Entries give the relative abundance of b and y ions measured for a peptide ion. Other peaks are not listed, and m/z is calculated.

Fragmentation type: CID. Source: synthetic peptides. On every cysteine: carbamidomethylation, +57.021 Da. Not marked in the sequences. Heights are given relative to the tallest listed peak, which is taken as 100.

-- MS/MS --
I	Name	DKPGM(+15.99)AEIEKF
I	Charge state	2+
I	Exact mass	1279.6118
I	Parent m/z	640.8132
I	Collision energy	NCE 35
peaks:
244.129: I = 8 <b2>
294.181: I = 9 <y2>
423.224: I = 4 <y3>
519.252: I = 47 <y9++>
536.308: I = 6 <y4>
545.239: I = 2 <b5>
558.274: I = 8 <b10++>
583.300: I = 75 <y10++>
616.276: I = 3 <b6>
665.350: I = 2 <y5>
736.388: I = 5 <y6>
745.319: I = 10 <b7>
858.403: I = 15 <b8>
883.423: I = 2 <y7>
940.444: I = 5 <y8>
987.445: I = 45 <b9>
1037.497: I = 100 <y9>
1115.540: I = 3 <b10>

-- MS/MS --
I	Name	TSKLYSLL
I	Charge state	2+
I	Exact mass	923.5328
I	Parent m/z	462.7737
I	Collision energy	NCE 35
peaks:
132.102: I = 5 <y1>
189.087: I = 11 <b2>
245.186: I = 11 <y2>
317.182: I = 8 <b3>
332.218: I = 22 <y3>
340.684: I = 1 <b6++>
368.734: I = 2 <y6++>
397.226: I = 30 <b7++>
412.250: I = 6 <y7++>
430.266: I = 12 <b4>
495.281: I = 8 <y4>
593.329: I = 37 <b5>
608.365: I = 7 <y5>
680.361: I = 21 <b6>
736.460: I = 33 <y6>
793.445: I = 100 <b7>
823.492: I = 4 <y7>

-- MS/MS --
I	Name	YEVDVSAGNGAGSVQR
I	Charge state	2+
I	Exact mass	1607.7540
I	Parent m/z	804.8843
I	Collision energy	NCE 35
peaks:
293.113: I = 16 <b2>
303.178: I = 5 <y2>
392.182: I = 9 <b3>
402.246: I = 4 <y3>
489.278: I = 10 <y4>
502.249: I = 1 <y11++>
507.209: I = 25 <b4>
546.299: I = 27 <y5>
551.784: I = 6 <y12++>
606.277: I = 20 <b5>
609.297: I = 3 <y13++>
617.337: I = 7 <y6>
658.831: I = 33 <y14++>
674.358: I = 22 <y7>
693.309: I = 17 <b6>
723.353: I = 2 <y15++>
764.346: I = 26 <b7>
788.401: I = 14 <y8>
821.368: I = 5 <b8>
845.422: I = 64 <y9>
916.460: I = 56 <y10>
935.411: I = 8 <b9>
992.432: I = 2 <b10>
1003.492: I = 100 <y11>
1063.469: I = 12 <b11>
1102.560: I = 32 <y12>
1120.491: I = 4 <b12>
1207.523: I = 2 <b13>
1217.587: I = 30 <y13>
1306.591: I = 5 <b14>
1316.655: I = 7 <y14>
1434.650: I = 5 <b15>

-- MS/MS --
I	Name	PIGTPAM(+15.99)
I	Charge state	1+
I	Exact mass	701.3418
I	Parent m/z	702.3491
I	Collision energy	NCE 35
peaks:
237.090: I = 4 <y2>
268.166: I = 1 <b3>
334.143: I = 100 <y3>
369.213: I = 18 <b4>
435.191: I = 7 <y4>
466.266: I = 3 <b5>
492.212: I = 7 <y5>
537.303: I = 18 <b6>
605.296: I = 3 <y6>

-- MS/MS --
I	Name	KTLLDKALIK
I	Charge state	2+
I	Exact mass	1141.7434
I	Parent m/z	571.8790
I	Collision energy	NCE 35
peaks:
230.150: I = 5 <b2>
260.197: I = 10 <y2>
343.234: I = 5 <b3>
373.281: I = 5 <y3>
400.766: I = 6 <y7++>
442.284: I = 6 <b8++>
444.318: I = 17 <y4>
456.318: I = 9 <b4>
457.308: I = 14 <y8++>
498.826: I = 36 <b9++>
507.832: I = 100 <y9++>
687.440: I = 28 <y6>
699.440: I = 7 <b6>
770.477: I = 5 <b7>
800.524: I = 32 <y7>
883.561: I = 22 <b8>
913.608: I = 43 <y8>
996.645: I = 55 <b9>
1014.656: I = 59 <y9>

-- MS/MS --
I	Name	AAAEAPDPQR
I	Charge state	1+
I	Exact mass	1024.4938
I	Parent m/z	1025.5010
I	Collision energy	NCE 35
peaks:
400.230: I = 100 <y3>
515.257: I = 1 <y4>
612.310: I = 2 <y5>
683.347: I = 40 <y6>
851.389: I = 2 <b9>
883.427: I = 2 <y8>

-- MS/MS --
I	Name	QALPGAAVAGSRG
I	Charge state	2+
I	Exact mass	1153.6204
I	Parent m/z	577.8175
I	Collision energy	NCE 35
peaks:
200.103: I = 5 <b2>
232.140: I = 1 <y2>
313.187: I = 38 <b3>
319.172: I = 2 <y3>
376.194: I = 13 <y4>
410.240: I = 2 <b4>
421.728: I = 70 <y10++>
447.231: I = 19 <y5>
467.261: I = 3 <b5>
478.270: I = 23 <y11++>
513.788: I = 6 <y12++>
538.298: I = 5 <b6>
540.301: I = 44 <b12++>
546.299: I = 21 <y6>
609.336: I = 2 <b7>
617.337: I = 11 <y7>
688.374: I = 2 <y8>
708.404: I = 5 <b8>
745.395: I = 5 <y9>
779.441: I = 4 <b9>
836.462: I = 1 <b10>
842.448: I = 100 <y10>
923.495: I = 1 <b11>
955.532: I = 7 <y11>

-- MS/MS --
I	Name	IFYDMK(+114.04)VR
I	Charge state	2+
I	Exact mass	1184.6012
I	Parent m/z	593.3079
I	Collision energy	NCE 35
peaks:
175.119: I = 5 <y1>
261.160: I = 30 <b2>
274.187: I = 10 <y2>
381.700: I = 2 <y5++>
424.223: I = 6 <b3>
456.718: I = 3 <b6++>
463.232: I = 34 <y6++>
506.252: I = 5 <b7++>
516.325: I = 23 <y3>
536.766: I = 39 <y7++>
539.250: I = 16 <b4>
647.366: I = 20 <y4>
670.291: I = 7 <b5>
762.393: I = 28 <y5>
912.428: I = 7 <b6>
925.456: I = 100 <y6>
1011.497: I = 9 <b7>
1072.524: I = 4 <y7>

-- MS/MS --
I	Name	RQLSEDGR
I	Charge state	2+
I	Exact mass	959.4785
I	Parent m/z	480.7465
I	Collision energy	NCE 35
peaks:
175.119: I = 3 <y1>
232.140: I = 71 <y2>
243.145: I = 2 <b4++>
338.667: I = 1 <y6++>
347.167: I = 5 <y3>
393.691: I = 2 <b7++>
398.251: I = 5 <b3>
402.696: I = 47 <y7++>
563.242: I = 1 <y5>
614.326: I = 11 <b5>
676.326: I = 3 <y6>
729.353: I = 100 <b6>
786.374: I = 7 <b7>
804.385: I = 8 <y7>

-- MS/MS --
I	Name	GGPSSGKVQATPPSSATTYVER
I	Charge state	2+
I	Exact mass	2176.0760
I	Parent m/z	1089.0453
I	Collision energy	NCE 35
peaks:
566.293: I = 1 <y4>
571.283: I = 4 <b7>
667.341: I = 1 <y5>
670.352: I = 9 <b8>
768.389: I = 3 <y6>
798.410: I = 6 <b9>
839.426: I = 2 <y7>
867.955: I = 2 <y16++>
869.448: I = 13 <b10>
896.465: I = 3 <y17++>
926.458: I = 3 <y8>
939.981: I = 3 <y18++>
970.495: I = 41 <b11>
1013.490: I = 1 <y9>
1032.024: I = 8 <y20++>
1060.535: I = 1 <y21++>
1067.548: I = 6 <b12>
1110.543: I = 5 <y10>
1207.595: I = 100 <y11>
1308.643: I = 23 <y12>
1379.680: I = 13 <y13>
1409.702: I = 1 <b16>
1507.739: I = 18 <y14>
1606.807: I = 10 <y15>
1774.861: I = 1 <b19>

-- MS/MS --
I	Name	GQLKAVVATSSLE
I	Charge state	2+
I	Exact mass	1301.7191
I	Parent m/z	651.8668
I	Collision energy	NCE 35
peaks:
261.145: I = 16 <y2>
299.171: I = 5 <b3>
348.177: I = 6 <y3>
427.266: I = 5 <b4>
435.209: I = 56 <y4>
478.282: I = 3 <b10++>
498.303: I = 6 <b5>
502.785: I = 2 <y10++>
521.798: I = 10 <b11++>
536.256: I = 36 <y5>
559.327: I = 8 <y11++>
578.340: I = 73 <b12++>
597.372: I = 52 <b6>
607.293: I = 63 <y6>
696.440: I = 100 <b7>
706.362: I = 46 <y7>
767.477: I = 59 <b8>
805.430: I = 5 <y8>
868.525: I = 62 <b9>
876.467: I = 6 <y9>
955.557: I = 17 <b10>
1004.562: I = 6 <y10>
1042.589: I = 29 <b11>
1117.646: I = 5 <y11>
1155.673: I = 6 <b12>